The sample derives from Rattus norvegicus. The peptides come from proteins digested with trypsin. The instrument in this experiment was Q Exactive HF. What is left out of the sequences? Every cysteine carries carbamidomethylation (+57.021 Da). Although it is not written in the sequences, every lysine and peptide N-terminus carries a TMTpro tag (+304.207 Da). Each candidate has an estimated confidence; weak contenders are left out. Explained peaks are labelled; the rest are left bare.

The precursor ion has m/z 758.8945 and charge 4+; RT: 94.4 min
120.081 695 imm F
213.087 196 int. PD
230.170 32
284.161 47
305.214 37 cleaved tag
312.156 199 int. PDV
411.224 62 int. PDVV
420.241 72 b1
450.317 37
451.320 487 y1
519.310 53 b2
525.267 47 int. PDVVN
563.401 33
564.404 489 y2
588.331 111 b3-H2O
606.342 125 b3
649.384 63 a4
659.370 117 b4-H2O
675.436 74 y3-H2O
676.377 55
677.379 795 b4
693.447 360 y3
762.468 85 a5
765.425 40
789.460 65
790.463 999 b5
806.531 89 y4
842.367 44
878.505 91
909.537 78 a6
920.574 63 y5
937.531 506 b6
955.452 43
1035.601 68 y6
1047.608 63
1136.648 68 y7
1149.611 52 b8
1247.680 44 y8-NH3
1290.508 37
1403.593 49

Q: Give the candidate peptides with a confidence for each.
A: DVSALFPDVVNCM(+15.99)QTDNLELK, secure

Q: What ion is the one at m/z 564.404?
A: You are looking at y2 at m/z 564.404, which corresponds to the last 2 residues (LK), charge 1+.

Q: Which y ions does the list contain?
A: y1, y2, y3, y4, y5, y6 and y7.

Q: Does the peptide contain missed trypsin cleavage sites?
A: Missed cleavages: none.

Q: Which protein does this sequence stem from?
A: AP-1 complex subunit beta-1 (Ap1b1, P52303), residues 46 to 66.